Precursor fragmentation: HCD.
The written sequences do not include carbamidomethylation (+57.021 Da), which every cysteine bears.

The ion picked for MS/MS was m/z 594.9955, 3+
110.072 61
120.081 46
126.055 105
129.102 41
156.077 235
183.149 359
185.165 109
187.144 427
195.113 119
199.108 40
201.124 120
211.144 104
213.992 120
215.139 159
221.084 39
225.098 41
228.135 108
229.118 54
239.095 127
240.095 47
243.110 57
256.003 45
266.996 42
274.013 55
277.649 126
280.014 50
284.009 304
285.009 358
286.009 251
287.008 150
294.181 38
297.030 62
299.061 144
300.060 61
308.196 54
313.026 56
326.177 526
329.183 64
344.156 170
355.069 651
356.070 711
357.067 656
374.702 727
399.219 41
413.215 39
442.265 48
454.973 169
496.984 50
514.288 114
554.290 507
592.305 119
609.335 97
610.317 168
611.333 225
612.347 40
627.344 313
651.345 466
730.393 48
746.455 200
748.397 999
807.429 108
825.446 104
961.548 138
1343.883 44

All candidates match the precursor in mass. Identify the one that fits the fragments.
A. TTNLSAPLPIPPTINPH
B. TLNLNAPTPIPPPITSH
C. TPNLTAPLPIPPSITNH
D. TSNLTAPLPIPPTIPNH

B

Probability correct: 99%
Ion assignments:
110.07 → immonium H
156.08 → y1+
183.15 → int. PI-CO
187.14 → a2+
195.11 → int. PP
199.11 → int. PT
211.14 → int. PI
215.14 → b2+
225.10 → y2-H2O+
228.14 → int. LN
243.11 → y2+
277.65 → y5++
308.20 → int. PIP
326.18 → y6++
329.18 → b3+
344.16 → y3+
374.70 → y7++
413.22 → int. NLNA
442.27 → b4+
554.29 → y5+
609.34 → b6-H2O+
610.32 → b6-NH3+
627.34 → b6+
651.35 → y6+
730.39 → y7-H2O+
748.40 → y7+
807.43 → b8-H2O+
825.45 → b8+